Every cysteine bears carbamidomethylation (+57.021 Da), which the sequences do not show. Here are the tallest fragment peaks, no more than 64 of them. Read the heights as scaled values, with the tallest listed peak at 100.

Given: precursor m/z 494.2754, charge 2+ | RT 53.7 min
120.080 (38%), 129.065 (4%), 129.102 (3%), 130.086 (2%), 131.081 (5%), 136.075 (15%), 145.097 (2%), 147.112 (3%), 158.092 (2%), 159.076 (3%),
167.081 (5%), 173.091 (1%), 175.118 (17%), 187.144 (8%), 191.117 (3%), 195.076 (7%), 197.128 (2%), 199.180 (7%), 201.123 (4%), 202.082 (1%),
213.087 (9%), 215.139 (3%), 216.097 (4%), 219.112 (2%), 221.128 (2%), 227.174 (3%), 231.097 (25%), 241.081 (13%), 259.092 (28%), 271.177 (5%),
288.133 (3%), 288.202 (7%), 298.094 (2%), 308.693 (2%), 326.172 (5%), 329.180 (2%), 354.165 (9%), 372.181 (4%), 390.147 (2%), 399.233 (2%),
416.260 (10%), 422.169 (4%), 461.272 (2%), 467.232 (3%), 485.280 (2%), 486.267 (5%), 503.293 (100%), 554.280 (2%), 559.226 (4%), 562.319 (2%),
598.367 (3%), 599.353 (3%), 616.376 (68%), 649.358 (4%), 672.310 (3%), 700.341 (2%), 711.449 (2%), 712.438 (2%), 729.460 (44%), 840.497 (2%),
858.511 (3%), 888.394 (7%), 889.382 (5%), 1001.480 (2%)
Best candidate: EELLSQIR
Conf.: 0.80
Competing matches: EEILSGALR (0.15)
Observed mass: 986.536 Da
Labelled peaks, assuming the first:
503.29	y4
616.38	y5
729.46	y6
259.09	b2
231.10	a2
175.12	y1
241.08	b2-H2O
416.26	y3
354.17	b3-H2O
199.18	int LL-CO
288.20	y2
486.27	y4-NH3
271.18	y2-NH3
216.10	int SQ
201.12	int LS
599.35	y5-NH3
227.17	int LL
598.37	y5-H2O
858.51	y7
158.09	y1-NH3
840.50	y7-H2O
329.18	int LSQ
308.69	y5++
399.23	y3-NH3
712.44	y6-NH3
554.28	b5-H2O
711.45	y6-H2O
485.28	y4-H2O

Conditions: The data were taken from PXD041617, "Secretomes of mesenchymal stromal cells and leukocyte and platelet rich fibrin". Sample species: Homo sapiens. The sample: material: L-PRF conditioned medium; extract: conditioned medium, 3 kDa ultrafiltration. Protein cleavage by trypsin. MS/MS on LTQ Orbitrap Elite, fragmentation by HCD.